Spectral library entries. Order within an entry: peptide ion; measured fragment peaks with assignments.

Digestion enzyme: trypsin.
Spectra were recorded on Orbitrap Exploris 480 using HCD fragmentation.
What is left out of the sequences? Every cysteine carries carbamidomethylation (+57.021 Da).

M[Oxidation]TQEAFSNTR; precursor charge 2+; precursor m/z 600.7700
129.100 29
131.885 16
132.110 17
136.060 15
150.038 21
154.992 23
221.092 22 a2
249.086 17 b2
377.144 21 b3
385.082 100
407.064 22
467.726 16
477.234 47 y4
485.853 18
493.885 17
564.990 42
583.001 73
624.303 54 y5
695.335 57 y6
701.456 16
824.370 62 y7
825.389 38
952.432 55 y8
ID confidence: near certain

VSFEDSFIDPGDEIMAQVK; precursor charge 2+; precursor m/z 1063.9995
120.079 33 imm F
147.111 4 y1
187.105 5 b2
207.110 9 int SF-CO
235.105 13 int SF
246.178 7 y2
249.120 4 int FE-CO
270.104 4 int DPG
277.115 12 int FE
314.093 5
316.162 15 b3-H2O
332.119 8 int DSF-H2O
334.171 4 b3
350.128 5 int DSF
356.224 3 y3-H2O
357.209 4 y3-NH3
364.145 8 int SFE
374.234 7 y3
392.140 13 int FED
399.145 7 int PGDE
433.167 4
445.272 20 y4
461.161 9
463.213 8 b4
479.171 18 int SFED
512.231 7 int PGDEI
530.180 6
548.194 7
560.234 5
566.199 4
576.309 20 y5
578.235 7 b5
627.251 8
629.252 4
643.270 7 int PGDEIM
647.256 5 b6-H2O
665.263 5 b6
677.248 7
680.287 3
689.394 7 y6
695.258 8
696.271 3
713.267 4
714.300 7
758.289 5
767.322 4
794.326 6 b7-H2O
812.338 6 b7
818.433 8 y7
829.328 5
842.361 11
941.422 7
957.386 4
990.481 5 y9
1022.618 3
1056.146 12
1070.492 5
1087.531 100 y10
1184.542 3 y11-H2O
1185.538 3 y11-NH3
1202.556 37 y11
1315.640 17 y12
1462.705 7 y13
1549.733 5 y14
ID confidence: near certain